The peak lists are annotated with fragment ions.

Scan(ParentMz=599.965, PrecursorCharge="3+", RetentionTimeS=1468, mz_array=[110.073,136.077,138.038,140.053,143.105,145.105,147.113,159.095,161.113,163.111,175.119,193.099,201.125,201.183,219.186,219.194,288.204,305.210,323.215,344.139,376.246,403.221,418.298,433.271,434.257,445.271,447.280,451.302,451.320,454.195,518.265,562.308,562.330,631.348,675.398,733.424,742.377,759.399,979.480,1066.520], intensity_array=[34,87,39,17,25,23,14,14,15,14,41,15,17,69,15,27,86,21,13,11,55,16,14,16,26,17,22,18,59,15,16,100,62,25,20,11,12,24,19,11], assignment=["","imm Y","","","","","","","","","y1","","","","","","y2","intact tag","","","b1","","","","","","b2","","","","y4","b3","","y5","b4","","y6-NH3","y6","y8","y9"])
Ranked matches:
1. [iTRAQ8plex]-AADLGSGYQLDDIR: very strong, 99%
Elemental formula: C70[13C]7H124N21[15N]O27
Stretches of unproven order: G7-Y8

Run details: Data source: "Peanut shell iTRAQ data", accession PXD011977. Organism of origin: Arachis hypogaea. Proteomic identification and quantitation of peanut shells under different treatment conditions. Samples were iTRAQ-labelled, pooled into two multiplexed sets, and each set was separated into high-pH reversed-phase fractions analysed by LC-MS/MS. The sample: run type: fraction series; material: shell; extract: high-pH reversed-phase peptide fraction; itraq channels: mixed treatment conditions. Proteins were subjected to digestion with trypsin. Instrument | TripleTOF 5600.